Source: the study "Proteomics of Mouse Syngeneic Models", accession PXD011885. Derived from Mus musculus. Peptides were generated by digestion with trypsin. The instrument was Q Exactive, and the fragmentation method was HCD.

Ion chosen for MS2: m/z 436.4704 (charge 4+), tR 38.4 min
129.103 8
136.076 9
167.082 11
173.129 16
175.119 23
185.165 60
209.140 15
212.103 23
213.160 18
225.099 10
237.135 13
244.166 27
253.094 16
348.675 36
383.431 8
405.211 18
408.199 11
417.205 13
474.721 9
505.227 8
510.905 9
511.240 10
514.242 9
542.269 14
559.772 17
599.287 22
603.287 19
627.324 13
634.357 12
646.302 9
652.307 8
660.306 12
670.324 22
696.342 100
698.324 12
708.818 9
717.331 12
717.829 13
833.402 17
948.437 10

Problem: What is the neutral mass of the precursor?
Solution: 1741.852 Da, i.e. (m/z − 1.00728) × 4.

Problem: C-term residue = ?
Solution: Arginine, symbol R.

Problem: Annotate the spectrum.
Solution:
m/z 696.342: y6+
m/z 185.165: a2+
m/z 348.675: y6++
m/z 212.103: PN internal
m/z 175.119: y1+
m/z 599.287: y5+
m/z 603.287: y11++
m/z 213.160: b2+
m/z 405.211: y3+
m/z 833.402: y7+
m/z 559.772: y10++
m/z 253.094: DH internal
m/z 542.269: y4+
m/z 717.829: y13++ M+1
m/z 417.205: y7++
m/z 717.331: y13++
m/z 660.306: y12++
m/z 408.199: y7-H2O++
m/z 948.437: y8+
m/z 511.240: y14+++ M+1
m/z 225.099: DH-CO internal
m/z 510.905: y14+++
m/z 708.818: y13-NH3++
m/z 474.721: y8++
m/z 383.431: y14++++

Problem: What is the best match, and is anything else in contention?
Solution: VLPNNSGIDHPGHTER
Estimated confidence: 99%